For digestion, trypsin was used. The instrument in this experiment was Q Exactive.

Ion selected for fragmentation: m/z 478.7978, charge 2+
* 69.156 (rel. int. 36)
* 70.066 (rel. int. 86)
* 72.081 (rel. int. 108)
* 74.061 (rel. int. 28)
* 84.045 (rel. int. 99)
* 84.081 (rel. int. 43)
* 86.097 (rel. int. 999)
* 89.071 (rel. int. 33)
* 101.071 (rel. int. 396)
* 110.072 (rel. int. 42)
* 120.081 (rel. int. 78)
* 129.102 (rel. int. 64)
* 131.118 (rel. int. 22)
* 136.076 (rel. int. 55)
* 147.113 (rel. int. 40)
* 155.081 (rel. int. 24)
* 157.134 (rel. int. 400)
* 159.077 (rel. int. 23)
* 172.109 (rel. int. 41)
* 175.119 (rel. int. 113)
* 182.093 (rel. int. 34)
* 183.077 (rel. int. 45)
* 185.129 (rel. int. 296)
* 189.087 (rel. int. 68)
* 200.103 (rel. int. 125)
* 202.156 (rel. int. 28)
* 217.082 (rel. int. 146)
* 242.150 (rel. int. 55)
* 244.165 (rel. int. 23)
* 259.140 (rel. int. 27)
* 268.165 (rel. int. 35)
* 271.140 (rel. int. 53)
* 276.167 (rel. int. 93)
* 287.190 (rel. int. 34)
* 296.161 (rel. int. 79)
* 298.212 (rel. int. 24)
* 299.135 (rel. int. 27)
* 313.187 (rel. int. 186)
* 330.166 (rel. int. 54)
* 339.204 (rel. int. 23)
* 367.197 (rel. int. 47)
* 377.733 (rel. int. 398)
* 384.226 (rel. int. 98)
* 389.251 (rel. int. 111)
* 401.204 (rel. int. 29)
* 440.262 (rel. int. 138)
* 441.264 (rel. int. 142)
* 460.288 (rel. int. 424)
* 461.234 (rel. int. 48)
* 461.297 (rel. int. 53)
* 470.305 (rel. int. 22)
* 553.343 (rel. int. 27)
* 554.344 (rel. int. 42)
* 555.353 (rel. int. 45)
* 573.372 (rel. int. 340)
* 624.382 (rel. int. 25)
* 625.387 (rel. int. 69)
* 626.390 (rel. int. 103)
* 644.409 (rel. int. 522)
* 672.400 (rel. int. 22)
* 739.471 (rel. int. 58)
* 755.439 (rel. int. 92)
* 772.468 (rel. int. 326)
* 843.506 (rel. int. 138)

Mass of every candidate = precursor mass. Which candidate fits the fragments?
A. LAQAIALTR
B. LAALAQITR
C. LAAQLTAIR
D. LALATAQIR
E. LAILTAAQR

A - LAQAIALTR.

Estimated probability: 99%
Peak annotations:
- 86.097: L/I immonium
- 644.409: y6
- 460.288: y4
- 157.134: a2
- 377.733: y7-H2O²⁺
- 101.071: Q immonium
- 573.372: y5
- 772.468: y7
- 185.129: b2
- 313.187: b3
- 843.506: y8
- 200.103: int(AQ)
- 175.119: y1
- 389.251: y3
- 84.045: Q-NH3 immonium
- 384.226: b4
- 276.167: y2
- 755.439: y7-NH3
- 296.161: b3-NH3
- 271.140: int(AQA)
- 367.197: b4-NH3
- 172.109: int(AQ-CO)
- 287.190: y5²⁺
- 74.061: T immonium
- 259.140: y2-NH3
- 298.212: int(IAL)
Looks chimeric with: SELALPPAR (2+, m/z 477.27): b2 217.082, b3 330.166, b4 401.204, y4 440.262, y5 553.343, y6 624.382